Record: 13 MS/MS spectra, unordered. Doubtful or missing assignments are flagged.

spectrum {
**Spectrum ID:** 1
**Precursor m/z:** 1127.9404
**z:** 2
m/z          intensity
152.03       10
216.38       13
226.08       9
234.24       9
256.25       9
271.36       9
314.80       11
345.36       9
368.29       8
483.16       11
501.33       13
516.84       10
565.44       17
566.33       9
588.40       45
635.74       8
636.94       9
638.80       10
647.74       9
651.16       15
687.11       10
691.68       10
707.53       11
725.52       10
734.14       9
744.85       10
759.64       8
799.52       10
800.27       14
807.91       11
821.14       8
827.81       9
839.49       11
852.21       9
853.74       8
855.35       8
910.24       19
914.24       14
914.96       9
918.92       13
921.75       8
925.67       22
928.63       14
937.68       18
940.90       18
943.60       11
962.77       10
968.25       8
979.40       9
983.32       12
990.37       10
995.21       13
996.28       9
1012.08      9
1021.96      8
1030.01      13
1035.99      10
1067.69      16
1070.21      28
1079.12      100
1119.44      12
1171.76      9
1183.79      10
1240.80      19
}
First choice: S[Phospho]SQESGEETGSQENHPQESK
ID confidence: 70%
Alternatives: SS[Phospho]QESGEETGSQENHPQESK (15%); SSQES[Phospho]GEETGSQENHPQESK (10%)
From protein: Secretogranin-1 (CHGB, P05060)
Protein positions: 235-254
Observed mass: 2253.866 Da
Peak labels, taking the likeliest candidate: y2+ at 234.24, y5+ at 588.40, y6+ at 725.52, y7+ at 839.49, y10+ at 1183.79, y11+ at 1240.80, b8+ at 914.24, b5-H3PO4+ at 501.33, parent-H3PO4++ at 1079.12

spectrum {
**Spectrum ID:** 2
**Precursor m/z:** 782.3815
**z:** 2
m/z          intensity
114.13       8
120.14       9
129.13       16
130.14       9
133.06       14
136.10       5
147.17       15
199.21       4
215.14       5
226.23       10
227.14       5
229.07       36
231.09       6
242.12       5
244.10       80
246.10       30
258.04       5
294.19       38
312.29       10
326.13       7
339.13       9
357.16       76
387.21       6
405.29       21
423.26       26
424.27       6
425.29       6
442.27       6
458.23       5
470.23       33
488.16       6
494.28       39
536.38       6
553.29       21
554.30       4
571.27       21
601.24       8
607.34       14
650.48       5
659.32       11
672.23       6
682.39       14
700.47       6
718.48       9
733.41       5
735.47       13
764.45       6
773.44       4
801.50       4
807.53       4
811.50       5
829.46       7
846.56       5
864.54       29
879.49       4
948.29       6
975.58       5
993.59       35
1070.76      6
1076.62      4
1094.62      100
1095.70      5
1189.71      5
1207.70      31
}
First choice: NLVS[Phospho]LGLSFT[Phospho]KPK
ID confidence: 75%
Alternatives: LIY[Phospho]HQRTHTGEK as its M+1 isotope (10%)
Observed mass: 1562.748 Da
Peak labels, taking the likeliest candidate: y1+ at 147.17, y2+ at 244.10, y4+ at 553.29, y5+ at 700.47, y9+ at 1070.76, b4+ at 494.28, b5+ at 607.34, b8+ at 864.54, y1-H2O+ at 129.13, y2-H2O+ at 226.23, y5-H2O+ at 682.39, b8-H2O+ at 846.56, b9-H2O+ at 993.59, b10-H3PO4+ at 1094.62, parent-H2O++ at 773.44, imm. F at 120.14, y4+ iso1 at 554.30, b10-H3PO4+ iso1 at 1095.70

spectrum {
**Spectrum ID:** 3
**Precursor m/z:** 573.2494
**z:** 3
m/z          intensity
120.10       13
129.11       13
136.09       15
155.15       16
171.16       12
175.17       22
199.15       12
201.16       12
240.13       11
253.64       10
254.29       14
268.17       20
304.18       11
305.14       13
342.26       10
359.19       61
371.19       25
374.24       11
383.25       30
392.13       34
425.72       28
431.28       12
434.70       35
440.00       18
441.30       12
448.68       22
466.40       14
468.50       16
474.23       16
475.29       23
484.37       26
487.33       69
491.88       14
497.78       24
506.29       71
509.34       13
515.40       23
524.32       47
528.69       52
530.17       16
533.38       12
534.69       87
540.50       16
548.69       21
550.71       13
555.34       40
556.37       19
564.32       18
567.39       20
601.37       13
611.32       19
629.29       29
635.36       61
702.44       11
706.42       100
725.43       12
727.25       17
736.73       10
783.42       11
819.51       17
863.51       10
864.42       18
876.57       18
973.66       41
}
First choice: ESSS[Phospho]HHPGIAEFPSR
ID confidence: 50%
Alternatives: ESS[Phospho]SHHPGIAEFPSR (35%); ES[Phospho]SSHHPGIAEFPSR (15%)
From protein: Fibrinogen alpha chain (FGA, P02671)
Protein positions: 559-573
Observed mass: 1716.726 Da
Peak labels, taking the likeliest candidate: y1+ at 175.17, y3+ at 359.19, y4+ at 506.29, y4++ at 253.64, y5+ at 635.36, y6+ at 706.42, y7+ at 819.51, y8+ at 876.57, y9+ at 973.66, y9++ at 487.33, b3+ at 304.18, y3-NH3+ at 342.26, y13-H3PO4++ at 702.44, b2-H2O+ at 199.15, b6-H2O+ at 727.25, b8-H2O++ at 441.30, b10-H2O++ at 533.38, b9-H2O++ or y14-H3PO4+++ at 497.78, parent-H2O+++ at 567.39, imm. F at 120.10

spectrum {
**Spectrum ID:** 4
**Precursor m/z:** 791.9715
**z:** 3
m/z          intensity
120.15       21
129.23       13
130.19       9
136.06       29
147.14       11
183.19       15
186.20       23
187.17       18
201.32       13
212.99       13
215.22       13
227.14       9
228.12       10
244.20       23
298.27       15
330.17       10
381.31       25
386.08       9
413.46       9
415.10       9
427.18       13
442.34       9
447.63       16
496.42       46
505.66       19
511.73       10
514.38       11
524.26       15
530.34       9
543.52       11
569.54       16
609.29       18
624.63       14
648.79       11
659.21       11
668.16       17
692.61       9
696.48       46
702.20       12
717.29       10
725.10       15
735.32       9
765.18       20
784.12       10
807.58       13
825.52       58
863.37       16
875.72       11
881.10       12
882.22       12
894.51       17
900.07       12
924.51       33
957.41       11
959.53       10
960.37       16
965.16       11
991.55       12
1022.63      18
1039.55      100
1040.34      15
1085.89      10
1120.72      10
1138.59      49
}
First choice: GQES[Phospho]S[Phospho]SDQEQVDVESIDFSK
ID confidence: 55%
Alternatives: GQESS[Phospho]S[Phospho]DQEQVDVESIDFSK (25%); GQES[Phospho]SS[Phospho]DQEQVDVESIDFSK (20%)
From protein: Chromosome alignment-maintaining phosphoprotein 1 (CHAMP1, Q96JM3)
Protein positions: 648-667
Observed mass: 2372.893 Da
Peak labels, taking the likeliest candidate: y1+ at 147.14, y3+ at 381.31, y4+ at 496.42, y5+ at 609.29, y6+ at 696.48, y7+ at 825.52, y7++ at 413.46, y8+ at 924.51, y9+ at 1039.55, y10+ at 1138.59, b2+ at 186.20, y1-H2O+ at 129.23, imm. F at 120.15

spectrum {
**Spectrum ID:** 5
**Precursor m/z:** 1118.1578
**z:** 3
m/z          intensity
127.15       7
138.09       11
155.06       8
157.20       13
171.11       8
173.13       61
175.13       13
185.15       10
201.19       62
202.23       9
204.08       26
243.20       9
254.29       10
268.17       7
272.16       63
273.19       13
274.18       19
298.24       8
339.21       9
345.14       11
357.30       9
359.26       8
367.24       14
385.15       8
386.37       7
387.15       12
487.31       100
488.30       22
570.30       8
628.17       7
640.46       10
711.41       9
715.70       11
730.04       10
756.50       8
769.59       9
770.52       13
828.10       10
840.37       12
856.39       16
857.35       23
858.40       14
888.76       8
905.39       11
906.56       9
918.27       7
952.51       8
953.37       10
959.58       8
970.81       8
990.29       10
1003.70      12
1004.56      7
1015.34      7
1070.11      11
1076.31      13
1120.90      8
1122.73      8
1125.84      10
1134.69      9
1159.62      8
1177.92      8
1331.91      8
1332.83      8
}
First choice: no reliable match
Observed mass: 3351.452 Da

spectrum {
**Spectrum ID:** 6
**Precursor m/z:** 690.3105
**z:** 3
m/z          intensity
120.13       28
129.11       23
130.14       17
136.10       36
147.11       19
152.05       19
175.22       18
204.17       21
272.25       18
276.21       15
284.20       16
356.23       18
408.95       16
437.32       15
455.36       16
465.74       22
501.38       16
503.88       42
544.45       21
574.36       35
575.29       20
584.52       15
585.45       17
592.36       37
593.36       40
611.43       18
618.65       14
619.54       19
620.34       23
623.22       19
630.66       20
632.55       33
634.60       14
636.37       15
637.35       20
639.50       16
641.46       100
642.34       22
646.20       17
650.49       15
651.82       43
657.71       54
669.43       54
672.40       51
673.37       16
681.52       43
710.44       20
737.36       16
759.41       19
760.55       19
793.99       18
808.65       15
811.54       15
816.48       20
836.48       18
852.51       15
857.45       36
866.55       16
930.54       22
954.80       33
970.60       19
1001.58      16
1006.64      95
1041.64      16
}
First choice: S[Phospho]PTGPSNSFLANM[Oxidation]GGTVAHK
ID confidence: 90%
From protein: Splicing factor 45 (RBM17, Q96I25)
Protein positions: 222-241
Observed mass: 2067.910 Da
Order not fixed by the main ion series: S1-T3, G4-L10, G14-T16, V17-A18
Peak labels: y1+ at 147.11, y2+ at 284.20, y7+ at 669.43, y8+ at 816.48, y8++ at 408.95, y9+ at 930.54, y9++ at 465.74, y10+ at 1001.58, y10++ at 501.38, y17++ at 852.51, b16++ at 808.65, y1-H2O+ at 129.11, y4-NH3+ at 437.32, b8-H3PO4+ at 710.44, b9-H3PO4+ at 857.45, b10-H3PO4+ at 970.60, b11-H3PO4+ at 1041.64, b13-H3PO4++ at 651.82, b16-H3PO4++ at 759.41, parent-H3PO4+++ at 657.71, imm. F at 120.13

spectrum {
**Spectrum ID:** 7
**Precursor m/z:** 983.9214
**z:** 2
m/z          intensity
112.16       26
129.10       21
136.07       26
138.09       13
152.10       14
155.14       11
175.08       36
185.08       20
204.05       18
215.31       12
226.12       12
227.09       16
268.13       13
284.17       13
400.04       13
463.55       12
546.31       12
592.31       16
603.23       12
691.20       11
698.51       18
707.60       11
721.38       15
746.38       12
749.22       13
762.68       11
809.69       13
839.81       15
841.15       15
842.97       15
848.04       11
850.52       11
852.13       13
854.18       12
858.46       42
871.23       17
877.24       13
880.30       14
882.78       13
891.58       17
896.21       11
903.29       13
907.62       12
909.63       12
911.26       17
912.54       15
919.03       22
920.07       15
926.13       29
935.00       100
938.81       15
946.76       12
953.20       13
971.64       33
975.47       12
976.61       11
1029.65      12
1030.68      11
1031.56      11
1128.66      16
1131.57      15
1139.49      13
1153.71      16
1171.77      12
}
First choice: SPTSDDIS[Phospho]LLHESQSDR
ID confidence: 95%
From protein: RING finger protein 11 (RNF11, Q9Y3C5)
Protein positions: 7-23
Observed mass: 1965.828 Da
Order not fixed by the main ion series: S1-P2, T3-D6, I7-L9, S13-D16
Peak labels: y1+ at 175.08, y5+ at 592.31, y6+ at 721.38, y7+ at 858.46, y8+ at 971.64, b2+ at 185.08, b6+ at 603.23, y10-H3PO4+ at 1153.71, b3-H2O+ at 268.13, b16-H3PO4++ at 848.04, parent-H3PO4++ at 935.00

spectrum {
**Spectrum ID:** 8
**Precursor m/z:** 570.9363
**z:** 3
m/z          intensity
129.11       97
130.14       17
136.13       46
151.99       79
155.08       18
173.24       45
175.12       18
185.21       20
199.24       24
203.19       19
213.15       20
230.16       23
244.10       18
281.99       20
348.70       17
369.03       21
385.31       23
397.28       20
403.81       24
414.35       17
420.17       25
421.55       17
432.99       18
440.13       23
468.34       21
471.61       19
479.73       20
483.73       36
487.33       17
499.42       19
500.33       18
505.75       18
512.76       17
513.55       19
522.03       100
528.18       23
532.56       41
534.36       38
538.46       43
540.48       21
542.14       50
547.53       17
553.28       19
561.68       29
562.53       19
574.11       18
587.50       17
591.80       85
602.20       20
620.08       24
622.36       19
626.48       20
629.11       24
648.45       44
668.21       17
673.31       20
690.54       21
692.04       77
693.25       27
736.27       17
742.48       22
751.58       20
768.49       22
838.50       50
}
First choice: ETSLDTKSVS[Phospho]EGHLK
ID confidence: 60%
Alternatives: ETSLDTKS[Phospho]VSEGHLK (35%)
From protein: Glial fibrillary acidic protein (GFAP, P14136)
Protein positions: 391-405
Observed mass: 1709.787 Da
Peak labels, taking the likeliest candidate: y3+ at 397.28, y9++ at 532.56, y1-H2O+ at 129.11, y9-H3PO4++ at 483.73, y10-H3PO4++ at 534.36, y11-H3PO4++ at 591.80, y12-H3PO4++ at 648.45, y13-H3PO4++ at 692.04, b2-H2O+ at 213.15, a2+ at 203.19, b5-H2O+ or y14+++ at 528.18, parent-H3PO4+++ at 538.46

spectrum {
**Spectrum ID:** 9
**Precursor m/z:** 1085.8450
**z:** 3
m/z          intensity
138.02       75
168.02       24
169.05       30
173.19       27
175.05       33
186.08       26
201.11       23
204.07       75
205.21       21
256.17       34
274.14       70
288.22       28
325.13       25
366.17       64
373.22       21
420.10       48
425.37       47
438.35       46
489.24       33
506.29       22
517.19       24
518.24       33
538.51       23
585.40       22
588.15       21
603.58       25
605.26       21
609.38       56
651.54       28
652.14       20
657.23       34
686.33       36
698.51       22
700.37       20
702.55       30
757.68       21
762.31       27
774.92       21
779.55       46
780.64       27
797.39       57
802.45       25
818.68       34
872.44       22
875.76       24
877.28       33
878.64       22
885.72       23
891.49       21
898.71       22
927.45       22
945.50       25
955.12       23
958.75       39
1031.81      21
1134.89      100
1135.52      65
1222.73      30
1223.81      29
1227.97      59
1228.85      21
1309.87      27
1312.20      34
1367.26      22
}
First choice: no reliable match
Observed mass: 3254.513 Da

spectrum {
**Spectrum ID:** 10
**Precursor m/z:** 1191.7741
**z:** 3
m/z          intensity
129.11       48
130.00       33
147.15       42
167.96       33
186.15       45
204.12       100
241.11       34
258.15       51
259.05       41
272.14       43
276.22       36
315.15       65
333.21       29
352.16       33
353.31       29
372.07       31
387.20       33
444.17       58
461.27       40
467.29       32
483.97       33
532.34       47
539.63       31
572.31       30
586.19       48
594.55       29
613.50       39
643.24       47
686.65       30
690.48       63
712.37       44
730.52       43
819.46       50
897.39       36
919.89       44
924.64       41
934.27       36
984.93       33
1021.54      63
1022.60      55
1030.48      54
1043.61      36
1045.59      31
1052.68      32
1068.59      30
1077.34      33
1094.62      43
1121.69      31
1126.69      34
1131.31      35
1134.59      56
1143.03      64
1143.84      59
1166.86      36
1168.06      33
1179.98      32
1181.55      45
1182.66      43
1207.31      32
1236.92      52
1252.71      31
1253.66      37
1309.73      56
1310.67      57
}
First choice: no confident match
Observed mass: 3572.300 Da

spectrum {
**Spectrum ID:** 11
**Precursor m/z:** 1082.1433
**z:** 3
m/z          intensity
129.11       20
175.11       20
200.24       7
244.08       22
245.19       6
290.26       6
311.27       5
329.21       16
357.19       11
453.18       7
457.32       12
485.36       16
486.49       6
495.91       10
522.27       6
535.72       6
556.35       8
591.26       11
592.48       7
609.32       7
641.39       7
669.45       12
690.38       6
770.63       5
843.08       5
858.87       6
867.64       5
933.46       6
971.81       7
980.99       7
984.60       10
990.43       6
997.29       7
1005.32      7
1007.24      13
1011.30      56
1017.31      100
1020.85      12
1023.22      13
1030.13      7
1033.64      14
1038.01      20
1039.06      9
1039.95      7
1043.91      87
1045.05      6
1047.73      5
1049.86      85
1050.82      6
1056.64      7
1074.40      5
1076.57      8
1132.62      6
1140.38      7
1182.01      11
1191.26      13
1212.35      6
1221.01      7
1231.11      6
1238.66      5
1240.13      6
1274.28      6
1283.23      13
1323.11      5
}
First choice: KAEGVALTNATGAVES[Phospho]TSQAGDRGSVSS[Phospho]YDR
ID confidence: 20%
Alternatives: KAEGVALTNATGAVESTS[Phospho]QAGDRGSVSS[Phospho]YDR (20%); KAEGVALTNATGAVESTSQAGDRGS[Phospho]VSS[Phospho]YDR (15%); KAEGVALTNATGAVEST[Phospho]SQAGDRGSVSS[Phospho]YDR (10%)
Observed mass: 3243.408 Da
Peak labels, taking the likeliest candidate: y1+ at 175.11, y2+ at 290.26, y3+ at 453.18, b2+ at 200.24, b3+ at 329.21, b5+ at 485.36, b6+ at 556.35, b7+ at 669.45, b11+ at 1056.64, y4-H3PO4+ at 522.27, y5-H3PO4+ at 609.32, y8-NH3+ at 933.46, y11-H3PO4++ at 591.26, y19-H3PO4++ at 1017.31, b22-H3PO4++ at 1020.85, a5+ at 457.32, a7+ at 641.39, parent-H3PO4+++ at 1049.86, b5+ iso1 at 486.49

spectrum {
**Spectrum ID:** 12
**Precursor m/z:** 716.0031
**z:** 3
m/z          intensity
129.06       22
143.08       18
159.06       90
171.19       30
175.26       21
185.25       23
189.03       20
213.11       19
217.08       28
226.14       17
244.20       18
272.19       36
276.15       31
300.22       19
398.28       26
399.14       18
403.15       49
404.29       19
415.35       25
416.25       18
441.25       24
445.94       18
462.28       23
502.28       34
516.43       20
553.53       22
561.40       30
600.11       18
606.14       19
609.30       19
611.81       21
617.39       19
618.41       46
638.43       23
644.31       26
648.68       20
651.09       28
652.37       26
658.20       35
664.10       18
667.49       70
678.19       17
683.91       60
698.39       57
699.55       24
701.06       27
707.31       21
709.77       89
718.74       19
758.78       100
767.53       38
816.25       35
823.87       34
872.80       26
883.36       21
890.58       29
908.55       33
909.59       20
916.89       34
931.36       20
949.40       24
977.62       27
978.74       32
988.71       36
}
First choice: SEWLDPSQKS[Phospho]PLHVGETR
ID confidence: 99%
From protein: Transcription intermediary factor 1-alpha (TRIM24, O15164)
Protein positions: 802-819
Observed mass: 2144.987 Da
Order not fixed by the main ion series: S1-E2, S7-S10, P11-L12, G15-E16
Peak labels: y1+ at 175.26, y2+ at 276.15, y4+ at 462.28, y5+ at 561.40, y6+ at 698.39, y8+ at 908.55, y12++ at 709.77, y13++ at 758.78, y14++ at 816.25, y16+++ at 644.31, b2+ at 217.08, b3+ at 403.15, b17+++ at 658.20, y10-H3PO4++ at 553.53, y11-H3PO4++ at 617.39, a2+ at 189.03, b17-H2O++ or y9-H3PO4+ at 977.62, imm. W at 159.06, b3+ iso1 at 404.29, y6+ iso1 at 699.55, y8+ iso1 at 909.59

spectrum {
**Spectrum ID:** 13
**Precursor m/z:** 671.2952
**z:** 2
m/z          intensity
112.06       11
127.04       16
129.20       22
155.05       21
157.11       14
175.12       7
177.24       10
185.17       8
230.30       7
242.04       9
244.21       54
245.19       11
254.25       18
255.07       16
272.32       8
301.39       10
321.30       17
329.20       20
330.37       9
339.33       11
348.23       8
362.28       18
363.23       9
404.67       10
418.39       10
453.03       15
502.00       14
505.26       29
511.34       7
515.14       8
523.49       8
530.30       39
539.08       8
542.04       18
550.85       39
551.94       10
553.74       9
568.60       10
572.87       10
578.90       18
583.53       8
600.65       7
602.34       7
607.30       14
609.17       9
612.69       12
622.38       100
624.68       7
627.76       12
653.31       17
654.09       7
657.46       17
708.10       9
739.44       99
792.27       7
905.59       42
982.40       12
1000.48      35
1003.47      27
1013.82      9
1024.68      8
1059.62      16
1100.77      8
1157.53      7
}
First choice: SPGPPS[Phospho]PPSEGPR
ID confidence: 98%
From protein: Espin-like protein (ESPNL, Q6ZVH7)
Protein positions: 781-793
Observed mass: 1340.576 Da
Order not fixed by the main ion series: P5-S6, P7-E10
Peak labels: y1+ at 175.12, y2+ at 272.32, y3+ at 329.20, y7+ at 739.44, y9+ at 1003.47, y10++ at 550.85, y11+ at 1157.53, y12++ at 627.76, b2+ at 185.17, b3+ at 242.04, b4+ at 339.33, y2-H2O+ at 254.25, y9-H3PO4+ at 905.59, y11-H3PO4+ at 1059.62, y11-H3PO4++ at 530.30, b4-H2O+ at 321.30, b5-H2O+ at 418.39, b6-H3PO4+ at 505.26, b7-H3PO4+ at 602.34, a2+ or y1-H2O+ at 157.11, y10-H3PO4++ or y9++ at 502.00, parent-H3PO4++ at 622.38

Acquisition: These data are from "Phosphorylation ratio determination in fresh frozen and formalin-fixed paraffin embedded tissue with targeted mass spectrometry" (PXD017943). The sample comes from Homo sapiens. Instrument: Orbitrap Fusion Lumos. Fragment m/z values are accurate only to about 0.5.